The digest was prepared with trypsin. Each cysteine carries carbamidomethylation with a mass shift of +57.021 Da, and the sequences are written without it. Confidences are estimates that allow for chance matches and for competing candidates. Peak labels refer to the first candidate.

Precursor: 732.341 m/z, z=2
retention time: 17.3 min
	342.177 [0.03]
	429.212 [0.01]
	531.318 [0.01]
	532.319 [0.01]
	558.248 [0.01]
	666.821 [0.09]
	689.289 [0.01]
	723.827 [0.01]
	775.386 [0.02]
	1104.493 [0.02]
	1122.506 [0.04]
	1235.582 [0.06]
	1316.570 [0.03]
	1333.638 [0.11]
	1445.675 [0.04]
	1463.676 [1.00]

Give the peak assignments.
531.318	y5
775.386	y7 +ED
1122.506	y10 +SEM
1235.582	y11 +L
666.821	y12++ +P
342.177	b3 +MPL
429.212	b4 +S
558.248	b5 +E
689.289	b6 +M
1104.493	y10-H2O
723.827	p-NH3++
1463.676	p

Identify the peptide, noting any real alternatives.
MPLSEMEDANKAK (confidence 99%)

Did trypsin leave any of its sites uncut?
Total missed: 1 (after K11).

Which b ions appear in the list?
b3, b4, b5 and b6.

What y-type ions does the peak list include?
y5, y7, y10, y11 and y12.

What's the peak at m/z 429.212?
Assignment for m/z 429.212: b4, i.e. the first 4 residues (MPLS), charge 1+.